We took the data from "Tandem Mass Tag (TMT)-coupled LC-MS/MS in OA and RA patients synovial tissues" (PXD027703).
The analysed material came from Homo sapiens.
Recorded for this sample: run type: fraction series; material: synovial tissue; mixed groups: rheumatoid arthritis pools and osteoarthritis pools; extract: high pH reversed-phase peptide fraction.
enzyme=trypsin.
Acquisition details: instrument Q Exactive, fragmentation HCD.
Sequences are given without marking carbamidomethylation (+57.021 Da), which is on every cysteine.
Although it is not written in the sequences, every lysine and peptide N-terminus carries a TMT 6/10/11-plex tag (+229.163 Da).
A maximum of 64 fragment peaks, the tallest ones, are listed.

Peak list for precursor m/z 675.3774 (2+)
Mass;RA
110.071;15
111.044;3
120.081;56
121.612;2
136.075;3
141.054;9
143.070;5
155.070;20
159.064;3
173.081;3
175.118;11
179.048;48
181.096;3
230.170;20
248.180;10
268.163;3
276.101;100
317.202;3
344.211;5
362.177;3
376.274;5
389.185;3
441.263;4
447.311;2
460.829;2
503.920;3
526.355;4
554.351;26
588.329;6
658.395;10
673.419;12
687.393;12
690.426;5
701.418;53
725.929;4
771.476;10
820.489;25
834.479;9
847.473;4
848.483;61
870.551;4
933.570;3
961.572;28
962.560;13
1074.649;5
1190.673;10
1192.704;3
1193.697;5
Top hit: GPGLFFILPC - very high, 99%
Formula: C63[13C]4H101N12[15N]O14S
Mass error: -1.0 ppm
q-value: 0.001
Protein's organism: Homo sapiens
What each peak is:
  276.101 y2
  848.483 b6
  120.081 immonium F
  701.418 b5
  179.048 y1
  961.572 b7
  554.351 b4
  820.489 a6
  230.170 cleaved tag
  673.419 a5
  1074.649 b8
  441.263 b3
  526.355 a4
  933.570 a7
  389.185 y3